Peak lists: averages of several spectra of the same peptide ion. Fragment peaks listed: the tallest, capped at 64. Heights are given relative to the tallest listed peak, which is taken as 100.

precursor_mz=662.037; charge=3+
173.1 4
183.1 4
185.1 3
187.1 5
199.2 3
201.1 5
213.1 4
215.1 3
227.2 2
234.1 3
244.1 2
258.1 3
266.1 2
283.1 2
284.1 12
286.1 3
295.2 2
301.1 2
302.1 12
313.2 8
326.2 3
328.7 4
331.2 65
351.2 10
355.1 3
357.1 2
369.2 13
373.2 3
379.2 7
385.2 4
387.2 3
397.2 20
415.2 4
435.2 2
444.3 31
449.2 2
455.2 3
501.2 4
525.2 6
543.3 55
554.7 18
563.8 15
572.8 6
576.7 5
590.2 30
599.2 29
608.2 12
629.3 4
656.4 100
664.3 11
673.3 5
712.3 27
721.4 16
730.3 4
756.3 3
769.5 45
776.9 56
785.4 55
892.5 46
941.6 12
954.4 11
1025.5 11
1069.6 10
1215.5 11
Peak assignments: 173.1 [a2]; 183.1 [b2-18]; 201.1 [b2]; 234.1 [y2]; 284.1 [b3-18]; 302.1 [b3]; 313.2 [y3-18]; 328.7 [y6^2]; 331.2 [y3]; 385.2 [y7^2]; 387.2 [a4]; 397.2 [b4-18]; 415.2 [b4]; 444.3 [y4]; 543.3 [y5]; 563.8 [b11-18^2]; 572.8 [b11^2]; 599.2 [b12-18^2 or y12^2]; 608.2 [b12^2]; 712.3 [b14-18^2 or y14-18^2]; 721.4 [b14^2 or y14^2]; 769.5 [y7]; 785.4 [y15^2]; 892.5 [y17^2]; 941.6 [y9]; 954.4 [b9-18]; 1025.5 [b10-18]; 1069.6 [y11]; 1215.5 [b12]
Top candidate: EATIQEDKGATAILVLPSK (confidence 99%)
Mods: none
Intensity explained: 62%
From protein: Long-chain fatty acid transport protein 5 (Slc27a5, Q9ES38)
Protein positions: 165-183
Species: Rattus norvegicus
Order taken from the database: E1-A2, Q5-K8, G9-A10, S18-K19

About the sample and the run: Organism of origin: Rattus norvegicus. Ions fragmented via CID. Fragments were measured at unit resolution, so match them within 0.5 m/z.